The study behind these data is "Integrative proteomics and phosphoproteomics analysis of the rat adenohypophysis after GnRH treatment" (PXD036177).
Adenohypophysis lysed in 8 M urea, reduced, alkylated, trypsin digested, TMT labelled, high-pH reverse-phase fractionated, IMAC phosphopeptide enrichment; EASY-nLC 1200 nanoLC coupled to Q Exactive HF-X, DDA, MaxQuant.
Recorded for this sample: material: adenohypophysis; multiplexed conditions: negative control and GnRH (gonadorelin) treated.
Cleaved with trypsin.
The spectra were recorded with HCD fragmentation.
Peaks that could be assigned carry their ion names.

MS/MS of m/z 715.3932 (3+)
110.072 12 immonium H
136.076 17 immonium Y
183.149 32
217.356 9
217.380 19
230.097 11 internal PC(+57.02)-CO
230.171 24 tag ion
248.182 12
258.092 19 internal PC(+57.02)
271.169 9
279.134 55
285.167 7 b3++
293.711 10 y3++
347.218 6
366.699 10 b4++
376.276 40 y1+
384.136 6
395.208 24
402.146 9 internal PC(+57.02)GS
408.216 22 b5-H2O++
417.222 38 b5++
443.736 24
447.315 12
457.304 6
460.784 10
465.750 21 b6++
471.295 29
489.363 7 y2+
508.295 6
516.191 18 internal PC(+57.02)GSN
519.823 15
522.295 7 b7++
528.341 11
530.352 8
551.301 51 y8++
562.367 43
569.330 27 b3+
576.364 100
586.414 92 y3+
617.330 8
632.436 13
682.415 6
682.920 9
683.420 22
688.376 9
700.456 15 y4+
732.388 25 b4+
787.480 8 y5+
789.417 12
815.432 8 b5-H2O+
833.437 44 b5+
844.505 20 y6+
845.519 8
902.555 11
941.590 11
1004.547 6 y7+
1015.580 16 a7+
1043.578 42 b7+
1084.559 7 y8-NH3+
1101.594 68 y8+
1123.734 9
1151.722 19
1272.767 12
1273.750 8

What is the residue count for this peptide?
It contains 15 residues.

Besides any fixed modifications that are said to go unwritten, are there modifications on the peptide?
Yes, record a TMT 6/10/11-plex tag on the N-terminus, carbamidomethylation on C9 and a TMT 6/10/11-plex tag on K15.

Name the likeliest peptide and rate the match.
(+229.16)-TTHYTPIPC(+57.02)GSNPLK(+229.16)
Assignment confidence: 99%

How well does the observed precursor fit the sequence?
Calc. m/z 715.3907, error +3.5 ppm.

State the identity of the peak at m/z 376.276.
The ion y1+ gives the peak at m/z 376.276; it corresponds to the last residue (K), charge 1+.

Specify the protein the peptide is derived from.
H/ACA ribonucleoprotein complex subunit DKC1 (Dkc1, P40615), residues 67 to 81.

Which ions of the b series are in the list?
b3, b4, b5, b6 and b7.